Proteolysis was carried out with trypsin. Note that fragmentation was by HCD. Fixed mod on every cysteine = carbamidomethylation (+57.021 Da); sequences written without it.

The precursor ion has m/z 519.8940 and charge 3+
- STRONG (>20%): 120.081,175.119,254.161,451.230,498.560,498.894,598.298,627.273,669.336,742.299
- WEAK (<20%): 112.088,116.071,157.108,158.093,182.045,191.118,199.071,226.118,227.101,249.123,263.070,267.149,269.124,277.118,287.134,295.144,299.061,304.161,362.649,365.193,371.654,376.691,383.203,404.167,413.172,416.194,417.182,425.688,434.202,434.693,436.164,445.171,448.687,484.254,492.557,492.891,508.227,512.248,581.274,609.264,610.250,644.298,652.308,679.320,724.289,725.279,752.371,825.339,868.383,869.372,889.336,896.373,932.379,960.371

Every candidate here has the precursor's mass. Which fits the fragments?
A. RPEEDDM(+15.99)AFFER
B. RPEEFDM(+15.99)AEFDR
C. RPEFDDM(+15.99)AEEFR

Option A, RPEEDDM(+15.99)AFFER.

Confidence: 0.99
Peak assignments:
b(6)	742.299
y(3)	451.230
y(4)	598.298
y(5)	669.336
immonium F	120.081
y(1)	175.119
b(5)	627.273
precursor-CH4SO^3 isotope	498.894
precursor-CH4SO^3	498.560
b(2)	254.161
b(7)	889.336
y(2)	304.161
b(6)-H2O	724.289
b(4)	512.248
b(3)	383.203
b(8)	960.371
y(3)-NH3	434.202
a(8)	932.379
b(6)-NH3	725.279
b(7)^2	445.171
b(7)-CH4SO	825.339
internal FF-CO	267.149
y(2)-NH3	287.134
b(6)^2	371.654
internal FE	277.118
internal FE-CO	249.123
internal PE	227.101
b(7)-H2O^2	436.164
y(4)-NH3	581.274
b(8)-CH4SO	896.373
y(1)-NH3	158.093
internal DM(+15.99)	263.070
b(3)-H2O	365.193
y(1)-H2O	157.108
a(4)	484.254
b(5)-H2O	609.264
b(5)-NH3	610.250
y(6)-CH4SO	752.371
y(3)^2	226.118
y(5)-NH3	652.308
immonium R-NH3	112.088
b(6)-H2O^2	362.649
internal FF	295.144